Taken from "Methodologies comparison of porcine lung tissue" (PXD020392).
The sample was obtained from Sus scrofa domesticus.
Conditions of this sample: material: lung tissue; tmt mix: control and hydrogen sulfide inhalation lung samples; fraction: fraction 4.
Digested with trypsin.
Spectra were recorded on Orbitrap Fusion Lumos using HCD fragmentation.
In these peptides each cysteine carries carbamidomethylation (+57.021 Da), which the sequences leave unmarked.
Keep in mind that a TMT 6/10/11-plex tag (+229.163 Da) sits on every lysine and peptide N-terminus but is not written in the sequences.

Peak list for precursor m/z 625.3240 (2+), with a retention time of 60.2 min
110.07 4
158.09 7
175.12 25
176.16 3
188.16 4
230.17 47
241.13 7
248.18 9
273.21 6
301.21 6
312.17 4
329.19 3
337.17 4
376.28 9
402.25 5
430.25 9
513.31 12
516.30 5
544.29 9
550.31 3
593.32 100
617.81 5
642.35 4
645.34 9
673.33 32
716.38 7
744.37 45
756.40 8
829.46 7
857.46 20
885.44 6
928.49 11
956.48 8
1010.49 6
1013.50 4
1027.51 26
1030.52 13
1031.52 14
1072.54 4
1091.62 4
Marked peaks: [(175.12, "y1+"), (301.21, "b1+"), (430.25, "b2+"), (544.29, "b3+"), (673.33, "b4+"), (744.37, "b5+"), (857.46, "b6+"), (928.49, "b7+"), (158.09, "y1-NH3+"), (329.19, "y3-CH4SO+"), (513.31, "y5-CH4SO+"), (642.35, "y6-CH4SO+"), (756.40, "y7-CH4SO+"), (885.44, "y8-CH4SO+"), (273.21, "a1+"), (402.25, "a2+"), (516.30, "a3+"), (645.34, "a4+"), (716.38, "a5+"), (829.46, "a6+"), (593.32, "prec-CH4SO++"), (230.17, "intact tag")]
Potential peptides:
- AENEALAM[Oxidation]R [0.99]
Elemental formula: C48[13C]4H89N14[15N]O18S
Calculated monoisotopic mass: 1248.6335 Da
Matched intensity: 75%